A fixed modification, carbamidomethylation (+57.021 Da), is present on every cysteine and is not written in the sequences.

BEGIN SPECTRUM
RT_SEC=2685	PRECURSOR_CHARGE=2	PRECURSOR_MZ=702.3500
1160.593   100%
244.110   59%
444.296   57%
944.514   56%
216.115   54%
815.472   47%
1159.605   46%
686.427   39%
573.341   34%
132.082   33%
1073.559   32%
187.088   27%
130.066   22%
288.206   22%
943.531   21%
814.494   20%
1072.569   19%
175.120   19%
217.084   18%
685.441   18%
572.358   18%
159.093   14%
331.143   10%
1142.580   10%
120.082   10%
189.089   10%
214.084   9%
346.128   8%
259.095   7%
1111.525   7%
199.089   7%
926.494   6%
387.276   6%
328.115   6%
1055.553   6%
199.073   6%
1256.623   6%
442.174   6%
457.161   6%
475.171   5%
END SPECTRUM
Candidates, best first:
  GWSEEELQ[+0.9840]GVLR	99%
Molecular formula: C61H94N16O22
Explained intensity: 70%
Backbone bonds with an ion: 10 of 11
Protein match: Dipeptidase 2 (DPEP2, Q9H4A9)
Organism: Homo sapiens
Neutral mass: 1402.685 Da
Stretches of unproven order: G1-W2
Annotation:
| m/z | ion |
|---|---|
| 159.09 | immonium W |
| 175.12 | y1+ |
| 189.09 | internal SE-CO |
| 199.07 | internal SE-H2O |
| 216.12 | a2+ |
| 217.08 | internal SE |
| 244.11 | b2+ |
| 259.10 | internal EE |
| 288.21 | y2+ |
| 328.12 | internal SEE-H2O |
| 331.14 | b3+ |
| 346.13 | internal SEE |
| 387.28 | y3+ |
| 442.17 | b4-H2O+ |
| 444.30 | y4+ |
| 475.17 | internal SEEE |
| 573.34 | y5+ |
| 686.43 | y6+ |
| 815.47 | y7+ |
| 926.49 | y8-H2O+ |
| 944.51 | y8+ |
| 1055.55 | y9-H2O+ |
| 1073.56 | y9+ |
| 1142.58 | y10-H2O+ |
| 1160.59 | y10+ |

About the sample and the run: Biological source: Homo sapiens. Peptides were produced with trypsin as the protease. Precursors were fragmented using HCD.